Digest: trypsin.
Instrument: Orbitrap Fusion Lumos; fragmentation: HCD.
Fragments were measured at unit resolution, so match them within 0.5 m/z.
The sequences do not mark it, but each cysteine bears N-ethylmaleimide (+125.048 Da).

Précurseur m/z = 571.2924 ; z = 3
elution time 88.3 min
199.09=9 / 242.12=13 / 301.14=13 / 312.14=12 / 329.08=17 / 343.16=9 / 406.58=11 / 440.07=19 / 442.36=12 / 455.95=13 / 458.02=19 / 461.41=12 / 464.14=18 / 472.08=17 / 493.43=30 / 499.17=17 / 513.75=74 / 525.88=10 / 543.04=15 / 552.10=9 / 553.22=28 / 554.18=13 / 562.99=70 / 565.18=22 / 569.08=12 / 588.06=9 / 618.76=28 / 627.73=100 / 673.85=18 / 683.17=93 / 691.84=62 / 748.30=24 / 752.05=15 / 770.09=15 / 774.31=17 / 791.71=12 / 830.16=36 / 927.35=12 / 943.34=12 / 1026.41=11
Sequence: ESLQEVVDFLHNPGK
Chance of being right: 99%
Modifications: none
Chemical formula: C76H118N20O25
Cleavages seen: 9 of 14
Neutral mass: 1710.855 Da
Fragment ions: 199.09 is b2-H2O, 301.14 is y3, 312.14 is b3-H2O, 343.16 is y9^3, 406.58 is y7^2, 464.14 is y8^2, 513.75 is y9^2, 552.10 is y5, 562.99 is y10^2, 627.73 is y11^2, 691.84 is y12^2, 748.30 is y13^2, 927.35 is y8, 1026.41 is y9